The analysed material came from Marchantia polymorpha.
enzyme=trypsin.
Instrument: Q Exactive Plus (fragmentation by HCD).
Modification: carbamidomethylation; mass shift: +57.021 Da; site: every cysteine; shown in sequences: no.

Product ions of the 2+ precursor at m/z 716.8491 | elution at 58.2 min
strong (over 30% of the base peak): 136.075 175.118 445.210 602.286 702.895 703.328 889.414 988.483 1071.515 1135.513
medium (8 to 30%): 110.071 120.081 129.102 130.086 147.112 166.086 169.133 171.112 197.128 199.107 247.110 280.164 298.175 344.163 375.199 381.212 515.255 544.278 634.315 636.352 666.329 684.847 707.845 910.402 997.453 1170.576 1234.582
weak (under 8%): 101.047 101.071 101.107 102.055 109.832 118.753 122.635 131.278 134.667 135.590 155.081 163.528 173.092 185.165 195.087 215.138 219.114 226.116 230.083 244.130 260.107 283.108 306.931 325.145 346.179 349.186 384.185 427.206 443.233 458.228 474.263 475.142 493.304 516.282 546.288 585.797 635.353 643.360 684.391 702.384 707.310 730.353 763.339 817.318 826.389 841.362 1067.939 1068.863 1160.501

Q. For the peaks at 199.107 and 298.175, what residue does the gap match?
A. The match is valine (V): gap 99.068, residue mass 99.068.

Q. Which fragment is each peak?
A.
175.118,y1
458.228,y4
515.255,y5
602.286,y6
703.328,y7
889.414,y8
988.483,y9
1135.513,y10
1234.582,y11
666.329,y12++
199.107,b2
298.175,b3
445.210,b4
544.278,b5
730.353,b6
384.185,y3-NH3
1071.515,y10-CH4SO
280.164,b3-H2O
381.212,b4-CH4SO
171.112,a2
516.282,a5
684.847,precursor-CH4SO++
707.845,precursor-H2O++
155.081,internal GP
169.133,internal PV-CO
197.128,internal PV
219.114,internal VM[Oxidation]-CO
247.110,internal VM[Oxidation]
344.163,internal PVM[Oxidation]
346.179,internal VM[Oxidation]V
443.233,internal PVM[Oxidation]V
102.055,immonium E

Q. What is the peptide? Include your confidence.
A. TPVM[Oxidation]VWTSGGPER
Conf.: near certain

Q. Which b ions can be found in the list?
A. b2, b3, b4, b5 and b6.

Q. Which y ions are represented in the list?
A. y1, y4, y5, y6, y7, y8, y9, y10, y11 and y12.